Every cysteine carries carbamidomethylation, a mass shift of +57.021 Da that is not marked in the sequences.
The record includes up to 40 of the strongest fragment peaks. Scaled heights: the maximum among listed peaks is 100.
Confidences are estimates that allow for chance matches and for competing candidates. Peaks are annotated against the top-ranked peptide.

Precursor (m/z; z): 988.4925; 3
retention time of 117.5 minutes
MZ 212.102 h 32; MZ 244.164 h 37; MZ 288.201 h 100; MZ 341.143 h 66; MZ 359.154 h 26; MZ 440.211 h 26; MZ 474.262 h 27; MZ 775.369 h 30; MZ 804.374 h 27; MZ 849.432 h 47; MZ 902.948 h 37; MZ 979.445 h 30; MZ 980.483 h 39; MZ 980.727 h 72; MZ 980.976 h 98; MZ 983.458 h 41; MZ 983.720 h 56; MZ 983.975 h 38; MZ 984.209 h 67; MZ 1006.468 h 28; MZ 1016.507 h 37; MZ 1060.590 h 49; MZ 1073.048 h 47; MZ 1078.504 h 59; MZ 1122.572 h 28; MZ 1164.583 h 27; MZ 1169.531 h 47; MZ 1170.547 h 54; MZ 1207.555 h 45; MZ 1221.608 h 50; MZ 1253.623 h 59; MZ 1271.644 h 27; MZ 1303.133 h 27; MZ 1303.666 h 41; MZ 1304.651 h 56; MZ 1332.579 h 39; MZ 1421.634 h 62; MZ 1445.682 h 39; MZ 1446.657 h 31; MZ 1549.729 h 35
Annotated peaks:
ion	m/z
b3-H2O+	212.102
y2+	288.201
b4-H2O+	341.143
b4+	359.154
b5-H2O+	440.211
y4+	474.262
y13++	775.369
y7+	849.432
y16++	902.948
y18++	1016.507
y19++	1073.048
y9+	1078.504
y20++	1122.572
y10+	1207.555
y22-CH4SO++	1221.608
y22++	1253.623
y23++	1303.133
y12+	1421.634
y13+	1549.729
Proposed peptides:
1. GATEVDM[+15.9949]VINIAALKDVENDFVEADIR: 90%
Mods: oxidation on M7; Theoretical neutral mass: 2962.4594 Da; Precursor error: -1.2 ppm; Share of listed intensity explained: 47%; Backbone bonds with an ion: 13 of 26; From protein: Deoxyribose-phosphate aldolase (deoC, A0ABM5M2S3); Residues: 83-109; Order not fixed by the main ion series: G1-E4, D6-M7, N10-I11, A12-L14, D16-V17, N19-D20, F21-E23, A24-D25, I26-R27

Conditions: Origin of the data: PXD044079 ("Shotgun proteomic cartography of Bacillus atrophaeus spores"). Source organism: Bacillus atrophaeus ATCC 9372. Sample details: strain: ATCC 9372; material: spores; extract: SDS-PAGE single band, trypsin digest. Digestion protease: trypsin. Source instrument: Q Exactive HF.